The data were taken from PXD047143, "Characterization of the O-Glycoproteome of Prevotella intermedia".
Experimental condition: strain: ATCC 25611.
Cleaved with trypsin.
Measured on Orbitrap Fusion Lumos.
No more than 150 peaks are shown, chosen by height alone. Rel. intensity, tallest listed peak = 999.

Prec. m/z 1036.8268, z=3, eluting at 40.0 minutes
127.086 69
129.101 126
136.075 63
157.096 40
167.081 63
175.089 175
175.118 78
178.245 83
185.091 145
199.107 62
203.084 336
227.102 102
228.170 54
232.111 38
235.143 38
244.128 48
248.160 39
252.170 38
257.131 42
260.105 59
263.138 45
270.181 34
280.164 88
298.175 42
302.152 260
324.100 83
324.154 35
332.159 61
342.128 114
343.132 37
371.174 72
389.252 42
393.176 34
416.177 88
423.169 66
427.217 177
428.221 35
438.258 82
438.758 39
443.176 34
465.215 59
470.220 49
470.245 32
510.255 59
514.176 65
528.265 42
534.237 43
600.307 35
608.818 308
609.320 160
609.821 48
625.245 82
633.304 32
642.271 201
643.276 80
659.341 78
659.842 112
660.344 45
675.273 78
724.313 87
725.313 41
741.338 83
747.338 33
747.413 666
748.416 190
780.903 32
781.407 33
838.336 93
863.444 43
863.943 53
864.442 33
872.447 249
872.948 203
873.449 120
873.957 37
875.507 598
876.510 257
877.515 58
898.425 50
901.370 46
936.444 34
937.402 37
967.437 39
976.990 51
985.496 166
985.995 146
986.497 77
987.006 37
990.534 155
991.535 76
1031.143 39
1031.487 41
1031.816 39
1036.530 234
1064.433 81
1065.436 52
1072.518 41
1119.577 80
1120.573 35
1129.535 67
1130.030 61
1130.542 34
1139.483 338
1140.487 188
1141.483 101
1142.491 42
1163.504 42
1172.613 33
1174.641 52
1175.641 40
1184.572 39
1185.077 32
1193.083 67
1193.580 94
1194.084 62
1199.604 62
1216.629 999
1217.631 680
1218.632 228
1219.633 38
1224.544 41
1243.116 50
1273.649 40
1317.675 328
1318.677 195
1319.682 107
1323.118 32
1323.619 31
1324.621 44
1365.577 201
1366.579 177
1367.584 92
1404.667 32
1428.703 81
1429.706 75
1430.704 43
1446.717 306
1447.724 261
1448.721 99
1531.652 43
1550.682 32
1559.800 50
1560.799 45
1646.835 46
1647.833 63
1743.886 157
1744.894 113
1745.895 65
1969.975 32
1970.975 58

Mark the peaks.
y1 175.118; y3 389.252; y6 747.413; y7 875.507; y7++ 438.258; y8 990.534; y9 1119.577; y10 1216.629; y10++ 608.818; y11 1317.675; y11++ 659.341; y12 1446.717; y13 1559.800; y14 1646.835; y15 1743.886; y15++ 872.447; y17 1969.975; y17++ 985.496; y21++ 1193.083; y24+++ 936.444; b2 203.084; b3 302.152; b4 465.215; b5 625.245; b6 724.313; b8 967.437; b10 1139.483; b12 1365.577; y10-NH3 1199.604; y10-NH3++ 600.307; y12-H2O 1428.703; y15-H2O++ 863.444; y17-NH3++ 976.990; y21-NH3++ 1184.572; b14-H2O 1531.652; a2 175.089; precursor-NH3+++ 1031.143; int(PS-CO) 157.096; int(PS-H2O) 167.081; int(PS) 185.091; int(TP) 199.107; int(PE) 227.102; int(VK) 228.170; int(C(cam)V-CO) 232.111; int(VY-CO) 235.143; int(KN(deam)) 244.128; int(C(cam)V) 260.105; int(VY) 263.138; int(PSI-H2O) 280.164; int(PSI) 298.175; int(YC(cam)) 324.100; int(PEP) 324.154; int(DPE) 342.128; int(KN(deam)GD) 416.177; int(VYC(cam)) 423.169; int(EPSI) 427.217; int(TPED) 443.176; int(PEDK) 470.220; int(PSIET) 528.265; Imm-Y 136.075; int(DPE) M+1 343.132; int(EPSI) M+1 428.221; y7++ M+1 438.758; y10++ M+1 609.320; y10++ M+2 609.821; y11++ M+1 659.842; y11++ M+2 660.344; b6 M+1 725.313; y6 M+1 748.416; y15-H2O++ M+1 863.943; y15-H2O++ M+2 864.442; y15++ M+1 872.948; y15++ M+2 873.449; y15++ M+3 873.957; y7 M+1 876.510; y7 M+2 877.515; y17++ M+1 985.995; y17++ M+2 986.497; y17++ M+3 987.006; y8 M+1 991.535; y9 M+1 1120.573; b10 M+1 1140.487; b10 M+2 1141.483; b10 M+3 1142.491; y21-NH3++ M+1 1185.077; y21++ M+1 1193.580; y21++ M+2 1194.084; y10 M+1 1217.631; y10 M+2 1218.632; y10 M+3 1219.633; y11 M+1 1318.677; y11 M+2 1319.682; b12 M+1 1366.579; b12 M+2 1367.584; y12-H2O M+1 1429.706; y12-H2O M+2 1430.704; y12 M+1 1447.724; y12 M+2 1448.721; y13 M+1 1560.799; y14 M+1 1647.833; y15 M+1 1744.894; y15 M+2 1745.895; y17 M+1 1970.975

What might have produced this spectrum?
AMVYC(cam)VKN(deam)GDPEPSIETPEDKPNFTLR (prob. 98%)